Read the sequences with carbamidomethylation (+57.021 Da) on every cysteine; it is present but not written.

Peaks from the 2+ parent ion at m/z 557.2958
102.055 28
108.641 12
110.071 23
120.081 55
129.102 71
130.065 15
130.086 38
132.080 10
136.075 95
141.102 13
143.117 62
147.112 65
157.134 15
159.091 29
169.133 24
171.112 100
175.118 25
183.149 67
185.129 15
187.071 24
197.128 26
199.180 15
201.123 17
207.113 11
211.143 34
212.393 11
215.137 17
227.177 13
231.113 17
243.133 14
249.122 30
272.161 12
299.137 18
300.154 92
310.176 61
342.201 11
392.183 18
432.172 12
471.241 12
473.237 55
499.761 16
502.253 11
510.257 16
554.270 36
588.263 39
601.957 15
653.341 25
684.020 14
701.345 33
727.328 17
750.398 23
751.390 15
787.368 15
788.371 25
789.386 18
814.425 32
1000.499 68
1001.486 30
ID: IGELLDYYK (prob. 0.99)
Modified residues: none
Monoisotopic mass: 1112.5754 Da
Mass error: +1.5 ppm
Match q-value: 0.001
Assigned peaks: 147.11 = y1, 310.18 = y2, 473.24 = y3, 588.26 = y4, 701.35 = y5, 814.43 = y6, 1000.50 = y8, 171.11 = b2, 300.15 = b3, 129.10 = y1-H2O, 130.09 = y1-NH3, 143.12 = a2, 272.16 = a3, 187.07 = int GE, 215.14 = int EL-CO, 243.13 = int EL, 342.20 = int LLD, 392.18 = int LDY, 471.24 = int ELLD, 102.06 = immonium E, 136.08 = immonium Y

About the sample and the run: Proteolysis: trypsin. These are HCD spectra acquired on Q Exactive.